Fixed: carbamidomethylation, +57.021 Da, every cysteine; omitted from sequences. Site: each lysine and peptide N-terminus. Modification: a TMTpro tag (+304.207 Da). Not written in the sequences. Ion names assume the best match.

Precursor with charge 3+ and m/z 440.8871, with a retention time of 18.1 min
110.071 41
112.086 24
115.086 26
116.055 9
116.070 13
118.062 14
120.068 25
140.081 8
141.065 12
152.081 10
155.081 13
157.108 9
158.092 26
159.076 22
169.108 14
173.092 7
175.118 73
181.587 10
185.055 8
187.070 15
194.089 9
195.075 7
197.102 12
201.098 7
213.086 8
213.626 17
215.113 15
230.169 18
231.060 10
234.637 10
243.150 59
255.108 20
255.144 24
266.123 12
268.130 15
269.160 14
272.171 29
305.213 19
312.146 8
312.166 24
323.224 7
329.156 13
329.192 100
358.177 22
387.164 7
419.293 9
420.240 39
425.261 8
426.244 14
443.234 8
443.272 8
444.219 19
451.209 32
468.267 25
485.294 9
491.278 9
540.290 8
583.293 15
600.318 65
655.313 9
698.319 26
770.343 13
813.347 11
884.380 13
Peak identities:
ion	m/z
y1	175.118
y2	272.171
y3	329.192
y4	485.294
y4^2	243.150
y5	600.318
y6^2	358.177
y8^2	451.209
b1	420.240
b2	491.278
y1-18	157.108
y1-17	158.092
y2-17	255.144
y3-17	312.166
y4-17	468.267
y4-17^2	234.637
y5-17	583.293
y6-17	698.319
y7-17	813.347
y8-17	884.380
int GP	155.081
int AD-28	159.076
int AD	187.070
int DD	231.060
int DRG	329.156
int DDR	387.164
immonium R-17	112.086
intact tag	305.213
Plausible peptides:
- N(+0.98)ADDDRGPR, 0.99
Molecular formula: C46[13C]7H86N16[15N]2O21
Calculated mass: 1319.6390 Da
Precursor mass error: +0.3 ppm
Matched intensity: 62%
Cleavages seen: 8 of 8
Protein match: Eukaryotic translation initiation factor 3 subunit A (Eif3a, P23116)
Position in protein: 1062-1070
Organism: Mus musculus

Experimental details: Material from Mus musculus was analysed. Sample details: material: chondrocytes; extract: total protein (unenriched); fraction: 12. Proteolysis was carried out with trypsin. Data acquired on Orbitrap Fusion Lumos.